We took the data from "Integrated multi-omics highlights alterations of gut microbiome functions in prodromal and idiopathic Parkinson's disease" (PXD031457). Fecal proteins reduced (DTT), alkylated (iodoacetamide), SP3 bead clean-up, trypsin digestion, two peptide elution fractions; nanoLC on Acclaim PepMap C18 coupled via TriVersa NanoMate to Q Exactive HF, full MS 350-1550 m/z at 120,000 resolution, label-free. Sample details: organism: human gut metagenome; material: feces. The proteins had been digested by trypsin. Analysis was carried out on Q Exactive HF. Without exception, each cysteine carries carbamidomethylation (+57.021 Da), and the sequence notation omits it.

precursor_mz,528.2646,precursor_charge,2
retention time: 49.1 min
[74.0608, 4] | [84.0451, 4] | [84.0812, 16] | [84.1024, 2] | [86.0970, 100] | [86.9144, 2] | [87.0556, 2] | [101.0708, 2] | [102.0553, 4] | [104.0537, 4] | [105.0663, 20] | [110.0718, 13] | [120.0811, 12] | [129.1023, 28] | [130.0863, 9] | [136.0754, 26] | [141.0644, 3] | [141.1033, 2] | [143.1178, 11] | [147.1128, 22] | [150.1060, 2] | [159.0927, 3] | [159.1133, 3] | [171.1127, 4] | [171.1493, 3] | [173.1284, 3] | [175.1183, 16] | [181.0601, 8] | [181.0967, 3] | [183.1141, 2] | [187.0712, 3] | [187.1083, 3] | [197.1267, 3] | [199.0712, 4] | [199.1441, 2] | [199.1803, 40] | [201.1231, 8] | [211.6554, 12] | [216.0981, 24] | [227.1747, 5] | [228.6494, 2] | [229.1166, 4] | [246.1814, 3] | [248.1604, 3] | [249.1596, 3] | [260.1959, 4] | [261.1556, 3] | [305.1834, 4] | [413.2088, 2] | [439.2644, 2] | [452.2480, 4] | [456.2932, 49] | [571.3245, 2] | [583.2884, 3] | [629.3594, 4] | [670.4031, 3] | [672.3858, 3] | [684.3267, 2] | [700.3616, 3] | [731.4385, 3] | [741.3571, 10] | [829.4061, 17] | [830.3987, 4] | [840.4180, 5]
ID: SQVGTMFGTK (99%)
Elemental formula: C45H74N12O15S
Calculated monoisotopic mass: 1054.5117 Da
Precursor error: +2.8 ppm
Cleavages seen: 8 of 9
Measured neutral mass: 1054.515 Da
Labelled peaks:
[74.0608, 4] "T immonium" | [84.0451, 4] "Q-NH3 immonium" | [84.0812, 16] "K-NH3 immonium" | [84.1024, 2] "?" | [86.0970, 100] "?" | [86.9144, 2] "?" | [87.0556, 2] "?" | [101.0708, 2] "Q immonium" | [102.0553, 4] "?" | [104.0537, 4] "M immonium" | [105.0663, 20] "?" | [110.0718, 13] "?" | [120.0811, 12] "F immonium" | [129.1023, 28] "y1-H2O" | [130.0863, 9] "y1-NH3" | [136.0754, 26] "?" | [141.0644, 3] "?" | [141.1033, 2] "?" | [143.1178, 11] "?" | [147.1128, 22] "y1" | [150.1060, 2] "?" | [159.0927, 3] "?" | [159.1133, 3] "?" | [171.1127, 4] "?" | [171.1493, 3] "?" | [173.1284, 3] "?" | [175.1183, 16] "?" | [181.0601, 8] "?" | [181.0967, 3] "?" | [183.1141, 2] "?" | [187.0712, 3] "?" | [187.1083, 3] "?" | [197.1267, 3] "?" | [199.0712, 4] "b2-NH3" | [199.1441, 2] "?" | [199.1803, 40] "?" | [201.1231, 8] "?" | [211.6554, 12] "?" | [216.0981, 24] "b2" | [227.1747, 5] "?" | [228.6494, 2] "?" | [229.1166, 4] "?" | [246.1814, 3] "?" | [248.1604, 3] "y2" | [249.1596, 3] "?" | [260.1959, 4] "?" | [261.1556, 3] "?" | [305.1834, 4] "y3" | [413.2088, 2] "?" | [439.2644, 2] "?" | [452.2480, 4] "y4" | [456.2932, 49] "?" | [571.3245, 2] "?" | [583.2884, 3] "y5" | [629.3594, 4] "?" | [670.4031, 3] "?" | [672.3858, 3] "?" | [684.3267, 2] "y6" | [700.3616, 3] "?" | [731.4385, 3] "?" | [741.3571, 10] "y7" | [829.4061, 17] "?" | [830.3987, 4] "?" | [840.4180, 5] "y8"